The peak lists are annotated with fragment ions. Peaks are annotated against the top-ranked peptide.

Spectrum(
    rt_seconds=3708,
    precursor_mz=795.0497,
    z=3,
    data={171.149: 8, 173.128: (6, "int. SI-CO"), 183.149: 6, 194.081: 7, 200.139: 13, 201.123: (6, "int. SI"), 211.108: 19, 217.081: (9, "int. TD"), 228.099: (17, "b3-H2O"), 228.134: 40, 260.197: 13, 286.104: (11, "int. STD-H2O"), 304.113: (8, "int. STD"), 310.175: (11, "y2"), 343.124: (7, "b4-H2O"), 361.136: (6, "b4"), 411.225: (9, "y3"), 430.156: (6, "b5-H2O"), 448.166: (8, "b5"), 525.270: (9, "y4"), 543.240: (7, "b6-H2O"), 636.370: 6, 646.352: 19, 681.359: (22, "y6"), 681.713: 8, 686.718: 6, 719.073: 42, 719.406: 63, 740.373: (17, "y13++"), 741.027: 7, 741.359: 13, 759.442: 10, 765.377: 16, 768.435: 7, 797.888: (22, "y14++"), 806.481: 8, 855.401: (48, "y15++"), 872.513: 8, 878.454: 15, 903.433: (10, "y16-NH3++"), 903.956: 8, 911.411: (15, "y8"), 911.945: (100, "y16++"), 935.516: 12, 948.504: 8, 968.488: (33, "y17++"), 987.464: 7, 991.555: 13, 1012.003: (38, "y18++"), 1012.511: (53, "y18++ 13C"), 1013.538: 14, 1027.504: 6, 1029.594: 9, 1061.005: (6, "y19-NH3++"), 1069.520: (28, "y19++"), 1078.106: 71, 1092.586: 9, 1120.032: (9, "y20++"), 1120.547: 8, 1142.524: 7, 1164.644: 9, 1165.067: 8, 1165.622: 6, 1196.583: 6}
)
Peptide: GSTDSILDDLERAVDDGVNTYK - 0.99
Chemical formula: C99H159N27O41 | Precursor mass error: +3.6 ppm | Bond coverage: 13 of 21 | Observed mass: 2382.127 Da | Order not shown by the fragments: G1-S2, L10-V14, G17-V18, Y21-K22

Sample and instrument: The peptides result from digestion with trypsin. Instrument used: Q Exactive HF.